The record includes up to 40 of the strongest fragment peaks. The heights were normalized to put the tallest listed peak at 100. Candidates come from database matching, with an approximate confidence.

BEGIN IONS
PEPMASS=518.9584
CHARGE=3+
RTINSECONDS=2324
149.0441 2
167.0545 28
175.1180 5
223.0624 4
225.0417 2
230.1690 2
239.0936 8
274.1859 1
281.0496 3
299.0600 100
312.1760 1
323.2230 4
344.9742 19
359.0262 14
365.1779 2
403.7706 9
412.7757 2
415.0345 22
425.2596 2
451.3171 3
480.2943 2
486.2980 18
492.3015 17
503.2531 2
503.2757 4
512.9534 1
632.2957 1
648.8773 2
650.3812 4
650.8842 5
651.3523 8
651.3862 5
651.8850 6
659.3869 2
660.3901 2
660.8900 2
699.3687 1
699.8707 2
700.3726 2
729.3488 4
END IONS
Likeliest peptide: [TMTpro]-K[TMTpro]S[Phospho]PEIHR
Confidence: 0.75
Competing matches: another sequence or form, 0.25
Labelled peaks: y1 = 175.12 | y2 = 312.18 | b2-H3PO4++ = 403.77 | y3 = 425.26 | precursor-H3PO4+++ = 486.30 | precursor-H2O+++ = 512.95 | y5 = 651.35

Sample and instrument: Sample conditions: fraction: 1. Proteins were digested with trypsin. Precursor fragmentation: HCD.